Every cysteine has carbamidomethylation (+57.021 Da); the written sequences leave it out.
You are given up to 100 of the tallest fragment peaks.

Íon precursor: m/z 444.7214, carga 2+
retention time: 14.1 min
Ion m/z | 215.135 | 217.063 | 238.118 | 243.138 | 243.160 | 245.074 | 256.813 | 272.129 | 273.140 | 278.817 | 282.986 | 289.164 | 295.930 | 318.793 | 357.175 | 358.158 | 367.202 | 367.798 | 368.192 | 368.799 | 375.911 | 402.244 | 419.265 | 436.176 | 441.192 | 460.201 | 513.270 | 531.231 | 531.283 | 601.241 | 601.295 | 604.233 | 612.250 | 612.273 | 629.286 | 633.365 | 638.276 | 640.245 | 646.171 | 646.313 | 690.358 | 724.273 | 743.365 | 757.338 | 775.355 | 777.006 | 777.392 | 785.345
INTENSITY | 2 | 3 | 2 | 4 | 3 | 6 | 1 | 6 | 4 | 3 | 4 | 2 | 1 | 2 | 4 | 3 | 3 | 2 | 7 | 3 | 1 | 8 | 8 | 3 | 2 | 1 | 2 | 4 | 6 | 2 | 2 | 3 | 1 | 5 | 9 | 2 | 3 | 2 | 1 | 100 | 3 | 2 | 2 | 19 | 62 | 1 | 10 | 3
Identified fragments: a2+ at 215.135; internal-ED at 245.074; y2+ at 289.164; internal-ELN at 357.175; b3+ at 358.158; y3+ at 402.244; y4-H2O+ at 513.270; y4+ at 531.283; y5-NH3+ at 629.286; y5+ at 646.313; y6-H2O+ at 757.338; y6+ at 775.355
Likeliest peptide: IEDELNR
How sure: very high
Not ruled out: none in contention
PTMs: none
Formula: C36H61N11O15
Calculated monoisotopic mass: 887.4349 Da
Precursor error: -7.4 ppm
Explained intensity: 67%
Cleavages seen: 5 of 6
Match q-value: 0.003
Taxon: Bos taurus
Measured neutral mass: 887.428 Da
Peptide ends: one end was not made by the enzyme
Residues whose order the peaks leave open: N6-R7

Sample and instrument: The sample derives from Bos taurus. Digestion was done with trypsin. Recorded on timsTOF Pro.